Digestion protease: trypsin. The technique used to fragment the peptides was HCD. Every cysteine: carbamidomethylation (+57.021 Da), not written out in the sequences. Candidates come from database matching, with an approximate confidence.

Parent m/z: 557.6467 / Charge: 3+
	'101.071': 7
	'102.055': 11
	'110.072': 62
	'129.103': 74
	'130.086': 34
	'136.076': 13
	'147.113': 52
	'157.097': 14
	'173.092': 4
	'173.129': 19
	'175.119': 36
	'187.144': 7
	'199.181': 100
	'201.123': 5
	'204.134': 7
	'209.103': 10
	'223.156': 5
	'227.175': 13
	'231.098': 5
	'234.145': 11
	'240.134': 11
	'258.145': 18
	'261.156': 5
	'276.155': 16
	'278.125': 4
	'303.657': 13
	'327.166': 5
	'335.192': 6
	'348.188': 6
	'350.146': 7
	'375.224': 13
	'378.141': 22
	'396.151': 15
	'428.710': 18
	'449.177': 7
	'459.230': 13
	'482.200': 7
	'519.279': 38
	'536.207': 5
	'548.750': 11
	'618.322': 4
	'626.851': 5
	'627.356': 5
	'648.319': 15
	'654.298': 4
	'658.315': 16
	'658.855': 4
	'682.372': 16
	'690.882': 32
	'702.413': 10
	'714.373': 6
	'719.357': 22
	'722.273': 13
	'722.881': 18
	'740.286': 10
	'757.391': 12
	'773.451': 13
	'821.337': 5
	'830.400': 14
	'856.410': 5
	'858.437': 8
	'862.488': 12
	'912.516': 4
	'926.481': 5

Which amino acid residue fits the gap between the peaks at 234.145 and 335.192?
Here the gap is 101.047, a match for threonine (T) with its residue mass of 101.048.

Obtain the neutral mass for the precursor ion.
1669.918 Da, i.e. (m/z − 1.00728) × 3.

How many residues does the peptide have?
Number of residues: 15.

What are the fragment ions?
{"y1": 147.113, "y2": 234.145, "y3": 335.192, "y5": 519.279, "y9": 912.516, "y12(2+)": 658.855, "y13(2+)": 722.881, "b2": 227.175, "y1-18": 129.103, "y1-17": 130.086, "y12-64(2+)": 626.851, "y13-64(2+)": 690.882, "y13-17(2+)": 714.373, "a2": 199.181, "Q immonium": 101.071, "y12-64(2+)+i": 627.356}

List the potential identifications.
#1 LIQTM[Oxidation]RPPAKPSTSK | 99%